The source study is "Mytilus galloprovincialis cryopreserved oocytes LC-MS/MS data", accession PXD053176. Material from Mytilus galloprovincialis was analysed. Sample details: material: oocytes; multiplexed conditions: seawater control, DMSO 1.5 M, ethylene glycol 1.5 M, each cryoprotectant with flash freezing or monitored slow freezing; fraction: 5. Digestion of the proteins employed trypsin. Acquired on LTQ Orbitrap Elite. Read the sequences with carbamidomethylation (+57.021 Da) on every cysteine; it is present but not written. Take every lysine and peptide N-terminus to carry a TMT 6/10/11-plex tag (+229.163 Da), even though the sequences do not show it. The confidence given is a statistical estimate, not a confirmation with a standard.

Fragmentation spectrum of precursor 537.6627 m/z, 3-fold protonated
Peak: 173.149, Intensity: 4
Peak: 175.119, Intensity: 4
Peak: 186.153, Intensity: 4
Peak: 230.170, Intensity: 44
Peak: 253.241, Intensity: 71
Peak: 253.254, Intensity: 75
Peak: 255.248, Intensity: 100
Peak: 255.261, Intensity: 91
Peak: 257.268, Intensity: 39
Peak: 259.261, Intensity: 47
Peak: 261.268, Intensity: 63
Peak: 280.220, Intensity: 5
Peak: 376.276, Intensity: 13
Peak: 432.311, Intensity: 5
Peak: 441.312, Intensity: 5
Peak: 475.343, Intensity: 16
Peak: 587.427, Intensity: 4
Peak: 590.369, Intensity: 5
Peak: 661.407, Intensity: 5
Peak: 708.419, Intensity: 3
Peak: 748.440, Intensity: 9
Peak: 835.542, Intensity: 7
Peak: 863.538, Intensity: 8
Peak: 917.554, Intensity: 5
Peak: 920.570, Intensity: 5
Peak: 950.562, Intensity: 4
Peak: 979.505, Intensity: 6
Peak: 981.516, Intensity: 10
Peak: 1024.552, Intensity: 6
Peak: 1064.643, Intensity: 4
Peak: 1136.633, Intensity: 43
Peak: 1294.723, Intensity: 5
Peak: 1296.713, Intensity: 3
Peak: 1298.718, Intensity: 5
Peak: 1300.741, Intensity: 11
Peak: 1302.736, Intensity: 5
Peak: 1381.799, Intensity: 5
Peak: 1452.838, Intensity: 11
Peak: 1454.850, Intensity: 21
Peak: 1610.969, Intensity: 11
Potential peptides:
1. KFESADVK (prob. 99%)
Modified residues: only the fixed ones
Formula: C65[13C]12H126N13[15N]3O20
Calculated mass: 1609.9648 Da
Bond coverage: 6 of 7
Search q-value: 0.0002
Organism: Mytilus galloprovincialis
Neutral mass: 1609.966 Da
Marked peaks:
m/z 230.170: cleaved tag
m/z 376.276: y1
m/z 475.343: y2
m/z 587.427: b1
m/z 590.369: y3
m/z 661.407: y4
m/z 748.440: y5
m/z 835.542: a3
m/z 863.538: b3
m/z 950.562: b4
m/z 1024.552: y7
m/z 1136.633: b6
m/z 1610.969: p